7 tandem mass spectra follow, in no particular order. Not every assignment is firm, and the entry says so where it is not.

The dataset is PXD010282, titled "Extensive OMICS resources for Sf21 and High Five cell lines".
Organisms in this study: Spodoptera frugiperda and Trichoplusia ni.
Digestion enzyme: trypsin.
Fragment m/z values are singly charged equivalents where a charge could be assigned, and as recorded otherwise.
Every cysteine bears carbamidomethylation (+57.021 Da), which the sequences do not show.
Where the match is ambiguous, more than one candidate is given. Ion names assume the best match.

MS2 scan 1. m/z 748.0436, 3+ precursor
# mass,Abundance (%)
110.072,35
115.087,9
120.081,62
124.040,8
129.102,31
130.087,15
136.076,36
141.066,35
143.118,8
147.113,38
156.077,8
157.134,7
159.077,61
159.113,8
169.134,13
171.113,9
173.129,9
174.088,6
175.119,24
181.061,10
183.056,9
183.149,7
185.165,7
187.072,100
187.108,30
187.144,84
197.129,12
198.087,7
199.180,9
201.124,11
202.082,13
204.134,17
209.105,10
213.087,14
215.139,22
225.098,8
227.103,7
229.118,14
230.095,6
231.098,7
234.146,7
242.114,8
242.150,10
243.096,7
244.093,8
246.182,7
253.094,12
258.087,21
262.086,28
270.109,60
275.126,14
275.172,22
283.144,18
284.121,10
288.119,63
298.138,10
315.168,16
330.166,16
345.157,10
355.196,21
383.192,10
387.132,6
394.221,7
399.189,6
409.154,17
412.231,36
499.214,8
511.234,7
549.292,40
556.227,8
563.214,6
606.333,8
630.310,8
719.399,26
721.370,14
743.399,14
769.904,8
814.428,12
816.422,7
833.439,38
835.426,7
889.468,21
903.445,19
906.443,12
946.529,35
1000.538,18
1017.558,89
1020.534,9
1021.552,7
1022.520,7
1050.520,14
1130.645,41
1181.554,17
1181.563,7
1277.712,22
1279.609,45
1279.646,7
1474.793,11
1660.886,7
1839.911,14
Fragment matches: 147.113 [y1 +K] | 204.134 [y2 +G] | 275.172 [y3 +A] | 412.231 [y4 +H] | 549.292 [y5 +H] | 719.399 [y7 +GI] | 833.439 [y8 +N] | 946.529 [y9 +L] | 1017.558 [y10 +A] | 1130.645 [y11 +I] | 1277.712 [y12 +F] | 769.904 [y14 2+ +NM(ox)] | 1839.911 [y17 +DSV] | 187.072 [b2 +GE] | 288.119 [b3 +T] | 129.102 [y1-H2O] | 130.087 [y1-NH3] | 187.108 [y2-NH3] | 394.221 [y4-H2O] | 1000.538 [y10-NH3] | 1474.793 [y14-CH4SO] | 1660.886 [y16-CH4SO] | 270.109 [b3-H2O] | 383.192 [b4-H2O] | 906.443 [b17-NH3 2+] | 159.077 [a2] | 143.118 [int(GI-CO)] | 171.113 [int(GI)] | 187.144 [int(TL-CO)] | 197.129 [int(TL-H2O)] | 201.124 [int(LD-CO)] | 209.105 [int(HA)] | 213.087 [int(ET-H2O)] | 215.139 [int(TL)] | 229.118 [int(LD)] | 231.098 [int(ET)] | 262.086 [int(NM(ox))] | 275.126 [int(HH)] | 330.166 [int(TLD)] | 409.154 [int(NM(ox)F)] | 110.072 [immonium H] | 120.081 [immonium F]
Hits: {"GETLDSVNM(ox)FIALNGIHHAGK at M+2": "99%"}
Explained intensity: 64%

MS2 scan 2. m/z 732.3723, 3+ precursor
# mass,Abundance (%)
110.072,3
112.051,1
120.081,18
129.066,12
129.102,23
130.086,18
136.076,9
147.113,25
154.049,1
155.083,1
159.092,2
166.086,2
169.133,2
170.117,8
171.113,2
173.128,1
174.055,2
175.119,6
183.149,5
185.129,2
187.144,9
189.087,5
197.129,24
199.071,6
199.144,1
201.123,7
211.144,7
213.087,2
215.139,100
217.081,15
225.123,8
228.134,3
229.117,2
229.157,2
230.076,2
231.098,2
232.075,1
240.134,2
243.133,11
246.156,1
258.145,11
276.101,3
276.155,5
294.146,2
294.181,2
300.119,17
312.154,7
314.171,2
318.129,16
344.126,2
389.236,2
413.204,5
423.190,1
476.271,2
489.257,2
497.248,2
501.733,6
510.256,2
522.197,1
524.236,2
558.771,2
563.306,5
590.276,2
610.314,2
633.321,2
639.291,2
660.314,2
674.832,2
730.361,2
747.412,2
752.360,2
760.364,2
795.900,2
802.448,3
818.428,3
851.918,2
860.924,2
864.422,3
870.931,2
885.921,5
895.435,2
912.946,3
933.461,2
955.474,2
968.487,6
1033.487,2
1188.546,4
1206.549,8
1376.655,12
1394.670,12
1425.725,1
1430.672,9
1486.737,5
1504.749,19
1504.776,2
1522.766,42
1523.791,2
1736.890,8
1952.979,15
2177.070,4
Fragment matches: 147.113 [y1 +K] | 276.155 [y2 +E] | 389.236 [y3 +L] | 476.271 [y4 +S] | 563.306 [y5 +S] | 747.412 [y7 +AL] | 1425.725 [y13] | 1522.766 [y14 +P] | 818.428 [y15 2+ +I] | 1736.890 [y16 +T] | 933.461 [y17 2+ +E] | 1952.979 [y18 +S] | 243.133 [b2 +EI] | 1206.549 [b11] | 129.102 [y1-H2O] | 130.086 [y1-NH3] | 258.145 [y2-H2O] | 1504.749 [y14-H2O] | 968.487 [y18-NH3 2+] | 225.123 [b2-H2O] | 312.154 [b3-H2O] | 1188.546 [b11-H2O] | 1430.672 [b13-H2O] | 215.139 [a2] | 173.128 [int(IS-CO)] | 183.149 [int(IP-CO)] | 185.129 [int(AL)] | 189.087 [int(SE-CO)] | 199.071 [int(SE-H2O)] | 201.123 [int(IS)] | 211.144 [int(IP)] | 213.087 [int(ET-H2O)] | 217.081 [int(SE)] | 231.098 [int(ET)] | 300.119 [int(SET-H2O)] | 314.171 [int(LEA)] | 318.129 [int(SET)]
Hits: {"EISETIPLVGELEALSSLEK with a calcium ion in place of two protons (+37.947 Da) (unlocalised)": "90%"}
From protein: Ubiquitin thioesterase (LOC118265540, A0A9R0EHR7)
Protein's organism: Spodoptera frugiperda

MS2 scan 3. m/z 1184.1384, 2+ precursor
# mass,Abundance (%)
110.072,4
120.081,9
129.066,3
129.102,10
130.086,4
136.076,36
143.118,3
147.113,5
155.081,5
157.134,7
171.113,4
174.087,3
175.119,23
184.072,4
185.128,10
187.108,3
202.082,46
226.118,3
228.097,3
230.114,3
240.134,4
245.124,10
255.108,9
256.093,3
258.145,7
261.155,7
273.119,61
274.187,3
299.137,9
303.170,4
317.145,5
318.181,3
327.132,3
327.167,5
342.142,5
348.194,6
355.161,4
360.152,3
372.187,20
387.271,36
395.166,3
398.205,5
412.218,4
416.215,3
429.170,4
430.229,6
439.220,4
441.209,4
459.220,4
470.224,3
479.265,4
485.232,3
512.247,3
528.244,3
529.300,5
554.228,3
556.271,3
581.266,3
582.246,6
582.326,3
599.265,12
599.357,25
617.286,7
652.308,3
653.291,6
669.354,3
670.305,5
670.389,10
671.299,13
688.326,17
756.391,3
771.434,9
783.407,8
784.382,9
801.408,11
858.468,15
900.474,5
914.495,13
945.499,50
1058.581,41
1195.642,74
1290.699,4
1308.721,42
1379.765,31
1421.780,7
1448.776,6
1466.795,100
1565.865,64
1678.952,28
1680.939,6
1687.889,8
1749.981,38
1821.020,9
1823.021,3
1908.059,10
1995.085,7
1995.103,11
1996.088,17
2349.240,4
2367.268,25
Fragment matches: 175.119 [y1 +R] | 274.187 [y2 +V] | 387.271 [y3 +L] | 670.389 [y6 +APD] | 771.434 [y7 +T] | 858.468 [y8 +S] | 945.499 [y9 +S] | 1058.581 [y10 +L] | 1195.642 [y11 +H] | 1308.721 [y12 +L] | 1379.765 [y13 +A] | 1466.795 [y14 +S] | 1565.865 [y15 +V] | 1678.952 [y16 +L] | 1749.981 [y17 +A] | 1821.020 [y18 +A] | 1908.059 [y19 +S] | 1995.085 [y20 +S] | 202.082 [b2 +NS] | 273.119 [b3 +A] | 372.187 [b4 +V] | 459.220 [b5 +S] | 617.286 [b7 +SA] | 688.326 [b8 +A] | 801.408 [b9 +L] | 900.474 [b10 +V] | 1421.780 [b15] | 582.326 [y5-NH3] | 1448.776 [y14-H2O] | 184.072 [b2-H2O] | 255.108 [b3-H2O] | 256.093 [b3-NH3] | 355.161 [b4-NH3] | 441.209 [b5-H2O] | 528.244 [b6-H2O] | 671.299 [b8-NH3] | 784.382 [b9-NH3] | 174.087 [a2] | 245.124 [a3] | 143.118 [int(AV-CO)] | 157.134 [int(AL-CO)] | 171.113 [int(AV)] | 185.128 [int(AL)] | 187.108 [int(VS)] | 230.114 [int(SAA)] | 240.134 [int(SAV-H2O)] | 258.145 [int(SAV)] | 317.145 [int(SSAA)] | 110.072 [immonium H] | 1996.088 [y20 iso1]
Hits: {"NSAVSSAALVSALHLSSTAPDLVR at M+1": "99%"}
Explained intensity: 74%
From protein: Coatomer subunit gamma (LOC118280356, A0A2H1WIN6)
Protein's organism: Spodoptera frugiperda

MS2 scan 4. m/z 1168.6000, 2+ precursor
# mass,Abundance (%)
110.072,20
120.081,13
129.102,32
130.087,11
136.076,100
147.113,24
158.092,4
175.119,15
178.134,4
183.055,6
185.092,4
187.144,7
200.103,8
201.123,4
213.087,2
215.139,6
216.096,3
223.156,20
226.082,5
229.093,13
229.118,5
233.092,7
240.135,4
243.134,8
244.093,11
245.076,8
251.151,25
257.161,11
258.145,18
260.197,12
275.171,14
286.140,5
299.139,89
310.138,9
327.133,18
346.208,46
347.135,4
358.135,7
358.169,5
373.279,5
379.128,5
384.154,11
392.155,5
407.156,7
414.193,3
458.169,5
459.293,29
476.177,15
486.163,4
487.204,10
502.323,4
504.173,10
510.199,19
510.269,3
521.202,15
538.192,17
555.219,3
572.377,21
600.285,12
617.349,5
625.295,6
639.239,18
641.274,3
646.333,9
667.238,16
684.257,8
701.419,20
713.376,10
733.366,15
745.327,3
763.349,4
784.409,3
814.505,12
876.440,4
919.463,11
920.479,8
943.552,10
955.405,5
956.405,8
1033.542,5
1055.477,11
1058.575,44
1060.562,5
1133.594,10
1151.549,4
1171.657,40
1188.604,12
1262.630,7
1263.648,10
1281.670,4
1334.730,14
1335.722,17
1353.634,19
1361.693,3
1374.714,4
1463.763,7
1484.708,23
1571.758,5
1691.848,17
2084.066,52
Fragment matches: 147.113 [y1 +K] | 260.197 [y2 +I] | 919.463 [y8] | 1133.594 [y10 +TL] | 229.118 [b2 +LD] | 286.140 [b3 +G] | 129.102 [y1-H2O] | 130.087 [y1-NH3] | 201.123 [a2] | 258.145 [a3]
Hits: {"LDGLEKQ(deam)MSSLTLSAKEEDIK": "25%", "LDGLEKQMSSLTLSAKEEDIK at M+1": "5%", "something unlisted": "70%"}

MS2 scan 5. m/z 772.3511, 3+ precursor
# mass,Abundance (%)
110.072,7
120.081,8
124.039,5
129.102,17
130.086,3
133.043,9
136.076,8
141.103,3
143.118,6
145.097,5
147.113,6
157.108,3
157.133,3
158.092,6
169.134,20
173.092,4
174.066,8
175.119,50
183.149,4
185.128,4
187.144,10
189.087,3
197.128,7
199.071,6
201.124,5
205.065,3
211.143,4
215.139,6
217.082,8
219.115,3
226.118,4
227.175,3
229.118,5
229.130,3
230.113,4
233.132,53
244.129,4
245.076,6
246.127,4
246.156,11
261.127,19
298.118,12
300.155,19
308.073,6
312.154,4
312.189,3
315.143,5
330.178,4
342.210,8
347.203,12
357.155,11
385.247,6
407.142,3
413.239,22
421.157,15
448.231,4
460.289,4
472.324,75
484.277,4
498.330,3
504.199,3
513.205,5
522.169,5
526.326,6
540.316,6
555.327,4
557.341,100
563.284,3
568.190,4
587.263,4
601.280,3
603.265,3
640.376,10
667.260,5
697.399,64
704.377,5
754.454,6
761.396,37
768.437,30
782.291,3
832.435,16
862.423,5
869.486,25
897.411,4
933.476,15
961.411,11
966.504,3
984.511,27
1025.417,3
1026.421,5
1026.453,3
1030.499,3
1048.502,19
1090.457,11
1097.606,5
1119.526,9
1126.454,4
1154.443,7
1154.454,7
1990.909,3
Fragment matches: 175.119 [y1 +R] | 246.156 [y2 +A] | 347.203 [y3 +T] | 460.289 [y4 +L] | 557.341 [y5 +P] | 704.377 [y6 +M(ox)] | 761.396 [y7 +G] | 832.435 [y8 +A] | 933.476 [y9 +T] | 1048.502 [y10 +D] | 568.190 [b4] | 667.260 [b5 +V] | 782.291 [b6 +D] | 1025.417 [b8 +KD] | 513.205 [b8 2+] | 1154.454 [b9 +E] | 157.108 [y1-H2O] | 158.092 [y1-NH3] | 229.130 [y2-NH3] | 330.178 [y3-NH3] | 540.316 [y5-NH3] | 640.376 [y6-CH4SO] | 697.399 [y7-CH4SO] | 768.437 [y8-CH4SO] | 869.486 [y9-CH4SO] | 984.511 [y10-CH4SO] | 1030.499 [y10-H2O] | 504.199 [b8-H2O 2+] | 1026.453 [b18-H2O 2+] | 1126.454 [a9] | 230.113 [int(TAG)] | 312.189 [int(PLT)] | 133.043 [immonium C(cam)]
Hits: {"MLCM(diox)VDKDELDTAGM(ox)PLTAR": "75%", "M(diox)LCMVDKDELDTAGM(ox)PLTAR": "15%"}
From protein: 1-Cys peroxiredoxin (LOC118267240, A0A2H1WM86)
Protein's organism: Spodoptera frugiperda

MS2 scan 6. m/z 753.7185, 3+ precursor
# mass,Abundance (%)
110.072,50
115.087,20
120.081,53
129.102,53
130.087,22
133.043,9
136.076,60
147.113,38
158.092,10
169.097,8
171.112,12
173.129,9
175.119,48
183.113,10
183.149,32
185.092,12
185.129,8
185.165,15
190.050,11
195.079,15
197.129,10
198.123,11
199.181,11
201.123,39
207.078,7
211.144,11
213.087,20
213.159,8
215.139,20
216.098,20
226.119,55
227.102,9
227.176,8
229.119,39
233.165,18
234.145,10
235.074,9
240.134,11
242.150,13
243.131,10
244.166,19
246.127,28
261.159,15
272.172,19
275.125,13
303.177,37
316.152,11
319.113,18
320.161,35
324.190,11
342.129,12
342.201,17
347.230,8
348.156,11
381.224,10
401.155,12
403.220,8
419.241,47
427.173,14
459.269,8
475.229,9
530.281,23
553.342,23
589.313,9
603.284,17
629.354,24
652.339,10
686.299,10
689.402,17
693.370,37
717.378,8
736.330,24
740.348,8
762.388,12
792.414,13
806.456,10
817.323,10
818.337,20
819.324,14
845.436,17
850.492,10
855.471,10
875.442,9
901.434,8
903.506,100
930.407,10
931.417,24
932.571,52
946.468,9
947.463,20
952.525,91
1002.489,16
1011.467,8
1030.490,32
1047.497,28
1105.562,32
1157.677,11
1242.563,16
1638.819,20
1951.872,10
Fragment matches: 175.119 [y1 +R] | 693.370 [y7] | 806.456 [y8 +I] | 903.506 [y9 +P] | 275.125 [b2 +HH] | 530.281 [b5 +GVV] | 629.354 [b6 +V] | 792.414 [b7 +Y] | 1242.563 [b11] | 158.092 [y1-NH3] | 875.442 [b8-H2O] | 316.152 [int(SDI)] | 110.072 [immonium H] | 120.081 [immonium F] | 136.076 [immonium Y]
Hits: {"HHGVVVYTM(ox)SDIPIGFGVASR at M+1": "90%"}
Explained intensity: 24%
From protein: 60S ribosome subunit biogenesis protein NIP7 homolog (LOC118276620, A0A2H1WEK7)
Protein's organism: Spodoptera frugiperda

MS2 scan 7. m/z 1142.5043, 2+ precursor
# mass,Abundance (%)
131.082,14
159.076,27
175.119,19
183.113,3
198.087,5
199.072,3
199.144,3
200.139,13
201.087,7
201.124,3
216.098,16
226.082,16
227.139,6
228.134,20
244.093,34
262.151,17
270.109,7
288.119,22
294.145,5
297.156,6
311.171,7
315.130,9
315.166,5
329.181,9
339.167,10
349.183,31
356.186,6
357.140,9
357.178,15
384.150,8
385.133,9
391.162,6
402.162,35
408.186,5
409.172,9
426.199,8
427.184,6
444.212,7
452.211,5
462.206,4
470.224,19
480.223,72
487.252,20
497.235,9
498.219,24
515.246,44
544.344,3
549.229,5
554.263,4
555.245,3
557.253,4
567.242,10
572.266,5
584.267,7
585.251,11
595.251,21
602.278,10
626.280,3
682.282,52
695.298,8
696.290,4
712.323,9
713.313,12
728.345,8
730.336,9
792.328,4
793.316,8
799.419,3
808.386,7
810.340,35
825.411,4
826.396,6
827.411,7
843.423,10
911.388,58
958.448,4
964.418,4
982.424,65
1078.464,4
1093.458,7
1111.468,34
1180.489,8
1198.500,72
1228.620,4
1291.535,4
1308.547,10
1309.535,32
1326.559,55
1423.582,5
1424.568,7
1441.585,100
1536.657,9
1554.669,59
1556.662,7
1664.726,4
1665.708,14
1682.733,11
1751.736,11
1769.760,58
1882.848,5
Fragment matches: 175.119 [y1 +R] | 262.151 [y2 +S] | 349.183 [y3 +S] | 480.223 [y4 +M] | 595.251 [y5 +D] | 682.282 [y6 +S] | 810.340 [y7 +Q] | 911.388 [y8 +T] | 982.424 [y9 +A] | 1111.468 [y10 +E] | 1198.500 [y11 +S] | 1326.559 [y12 +Q] | 1441.585 [y13 +D] | 1554.669 [y14 +L] | 1682.733 [y15 +Q] | 1769.760 [y16 +S] | 1882.848 [y17 +L] | 159.076 [b2 +SA] | 288.119 [b3 +E] | 402.162 [b4 +N] | 515.246 [b5 +L] | 602.278 [b6 +S] | 730.336 [b7 +Q] | 843.423 [b8 +L] | 958.448 [b9 +D] | 792.328 [y7-H2O] | 793.316 [y7-NH3] | 964.418 [y9-H2O] | 1093.458 [y10-H2O] | 1180.489 [y11-H2O] | 1308.547 [y12-H2O] | 1309.535 [y12-NH3] | 1423.582 [y13-H2O] | 1424.568 [y13-NH3] | 1536.657 [y14-H2O] | 1664.726 [y15-H2O] | 1665.708 [y15-NH3] | 1751.736 [y16-H2O] | 270.109 [b3-H2O] | 384.150 [b4-H2O] | 385.133 [b4-NH3] | 497.235 [b5-H2O] | 498.219 [b5-NH3] | 584.267 [b6-H2O] | 585.251 [b6-NH3] | 712.323 [b7-H2O] | 713.313 [b7-NH3] | 825.411 [b8-H2O] | 826.396 [b8-NH3] | 131.082 [a2] | 487.252 [a5] | 183.113 [int(LS-H2O)] | 198.087 [int(SQ-H2O)] | 200.139 [int(NL-CO)] | 201.087 [int(AE)] | 201.124 [int(LS)] | 216.098 [int(SQ)] | 226.082 [int(EN-H2O)] | 228.134 [int(NL)] | 244.093 [int(EN)] | 297.156 [int(NLS-H2O)] | 311.171 [int(LSQ-H2O)] | 315.130 [int(AEN)] | 315.166 [int(NLS)] | 329.181 [int(LSQ)] | 339.167 [int(ENL-H2O)] | 357.178 [int(ENL)] | 444.212 [int(ENLS)]
Hits: {"SAENLSQLDQSEATQSDMSSR": "99%"}
Explained intensity: 88%